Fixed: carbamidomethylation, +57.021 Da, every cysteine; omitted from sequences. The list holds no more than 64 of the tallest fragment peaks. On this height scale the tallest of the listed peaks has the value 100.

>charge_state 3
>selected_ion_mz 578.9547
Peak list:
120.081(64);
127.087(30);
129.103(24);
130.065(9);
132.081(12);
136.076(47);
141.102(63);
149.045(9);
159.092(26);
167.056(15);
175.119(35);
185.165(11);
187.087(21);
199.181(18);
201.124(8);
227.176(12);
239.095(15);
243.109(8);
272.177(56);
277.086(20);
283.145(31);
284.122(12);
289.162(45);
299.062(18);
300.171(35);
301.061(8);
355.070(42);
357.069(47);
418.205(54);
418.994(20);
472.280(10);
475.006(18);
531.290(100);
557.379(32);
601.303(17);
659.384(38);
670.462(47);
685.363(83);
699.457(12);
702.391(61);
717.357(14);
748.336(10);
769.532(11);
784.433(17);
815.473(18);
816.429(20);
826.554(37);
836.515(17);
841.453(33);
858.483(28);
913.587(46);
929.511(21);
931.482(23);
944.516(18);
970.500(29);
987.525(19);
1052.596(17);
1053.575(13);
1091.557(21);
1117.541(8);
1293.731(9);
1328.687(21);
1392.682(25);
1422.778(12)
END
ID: LWDSVM(ox)EGVK(carb)LENR [0.90]
Elemental formula: C74H119N21O25S
Theoretical neutral mass: 1733.8407 Da
Explained intensity: 38%
Observed mass: 1733.842 Da
Explained peaks:
- 531.290: y4
- 685.363: y5-NH3
- 702.391: y5
- 272.177: a2
- 418.205: y3
- 289.162: y2
- 300.171: b2
- 175.119: y1
- 841.453: y7-NH3
- 970.500: y8-NH3
- 858.483: y7
- 159.092: immonium W
- 987.525: y8
- 784.433: y6-NH3
- 601.303: b5
- 748.336: b6
- 1117.541: y9-NH3

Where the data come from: Species: Enterobacter cloacae. Recorded for this sample: strain: ATCC 23355; material: cell lysate; extract: streptavidin enrichment of click-labelled proteins. Digestion of the proteins employed trypsin. Which instrument? Q Exactive Plus. The peak lists were processed by MaxQuant, which moves fragments of known charge to their 1+ m/z.